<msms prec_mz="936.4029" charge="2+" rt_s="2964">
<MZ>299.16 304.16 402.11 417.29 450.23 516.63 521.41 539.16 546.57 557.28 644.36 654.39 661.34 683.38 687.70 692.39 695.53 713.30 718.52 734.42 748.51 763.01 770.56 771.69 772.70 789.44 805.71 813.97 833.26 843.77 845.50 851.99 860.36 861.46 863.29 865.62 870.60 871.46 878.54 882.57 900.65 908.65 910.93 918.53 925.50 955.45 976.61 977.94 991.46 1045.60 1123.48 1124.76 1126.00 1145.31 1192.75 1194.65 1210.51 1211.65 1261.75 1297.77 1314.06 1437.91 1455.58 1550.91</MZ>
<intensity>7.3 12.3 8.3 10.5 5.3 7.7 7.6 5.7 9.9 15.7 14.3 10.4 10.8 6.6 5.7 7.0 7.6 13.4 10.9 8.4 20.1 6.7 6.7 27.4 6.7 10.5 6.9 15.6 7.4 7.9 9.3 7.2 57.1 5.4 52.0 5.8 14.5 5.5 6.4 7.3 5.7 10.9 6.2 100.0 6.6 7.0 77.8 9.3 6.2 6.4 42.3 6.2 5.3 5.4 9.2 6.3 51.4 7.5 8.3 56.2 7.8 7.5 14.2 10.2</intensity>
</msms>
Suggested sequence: (ac)-TDASSASSFLDSDELER
Conf.: uncertain
Not ruled out: none in contention
Measured neutral mass: 1870.791 Da
Marked peaks: y_2 = 304.16, y_3 or b_4 = 417.29, y_4 = 546.57, b_6-H2O = 557.28, b_7-H2O or y_5-NH3 = 644.36, y_5 = 661.34, y_6 = 748.51, y_14^2 = 771.69, y_7-H2O = 845.50, y_7 = 863.29, b_9-H2O = 878.54, y_8 = 976.61, b_10-H2O = 991.46, y_9 = 1123.48, y_10 = 1210.51, y_11 = 1297.77, b_14 or y_13 = 1455.58

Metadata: Species sampled: Homo sapiens. The peptides come from proteins digested with trypsin. Setup: LTQ Orbitrap Velos, CID. MS2 resolution: low (0.5 m/z tolerance).